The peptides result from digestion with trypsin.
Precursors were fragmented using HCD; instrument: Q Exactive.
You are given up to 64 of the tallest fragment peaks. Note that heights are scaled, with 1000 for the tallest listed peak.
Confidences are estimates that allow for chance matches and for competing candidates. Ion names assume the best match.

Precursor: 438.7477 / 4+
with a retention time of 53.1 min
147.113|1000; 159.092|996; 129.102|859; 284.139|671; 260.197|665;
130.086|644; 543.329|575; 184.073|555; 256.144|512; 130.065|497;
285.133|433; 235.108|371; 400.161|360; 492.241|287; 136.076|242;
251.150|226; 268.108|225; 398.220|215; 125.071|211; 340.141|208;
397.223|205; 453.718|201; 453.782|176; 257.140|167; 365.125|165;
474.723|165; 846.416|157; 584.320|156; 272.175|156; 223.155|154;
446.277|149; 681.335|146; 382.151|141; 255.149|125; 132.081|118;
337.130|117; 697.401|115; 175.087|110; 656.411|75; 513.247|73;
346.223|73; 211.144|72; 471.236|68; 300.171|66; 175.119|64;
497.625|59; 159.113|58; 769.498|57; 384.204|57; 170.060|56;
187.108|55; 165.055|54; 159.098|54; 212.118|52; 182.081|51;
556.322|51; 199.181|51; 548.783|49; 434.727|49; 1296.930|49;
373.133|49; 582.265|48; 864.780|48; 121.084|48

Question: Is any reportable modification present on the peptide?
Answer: Nope.

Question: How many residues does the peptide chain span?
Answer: Its length is 14 residues.

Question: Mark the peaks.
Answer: y1 at 147.113; y2 at 260.197; y3 at 446.277; y4 at 543.329; y5 at 656.411; y6 at 769.498; y7++ at 453.782; b3 at 400.161; b4 at 513.247; b7 at 846.416; b8++ at 492.241; b9++ at 548.783; y1-H2O at 129.102; y1-NH3 at 130.086; b3-H2O at 382.151; b5-H2O at 582.265; b6-H2O at 681.335; a2 at 235.108; int SV-CO at 159.113; int SV at 187.108; int LP at 211.144; int HI-CO at 223.155; int HI at 251.150; int PW-CO at 256.144; int FH-CO at 257.140; int WL-CO at 272.175; int PW at 284.139; int FH at 285.133; int WL at 300.171; int VFH at 384.204; int LPW at 397.223; int FHI at 398.220; int SVFH at 471.236; imm. W at 159.092

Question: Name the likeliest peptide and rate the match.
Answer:
  DFHISVFHLLPWLK 0.99

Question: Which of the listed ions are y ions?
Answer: y1, y2, y3, y4, y5, y6 and y7.

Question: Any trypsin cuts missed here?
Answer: No site was missed.

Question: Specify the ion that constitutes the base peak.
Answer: m/z 147.113 is labelled y1, which refers to the last residue (K), charge 1+.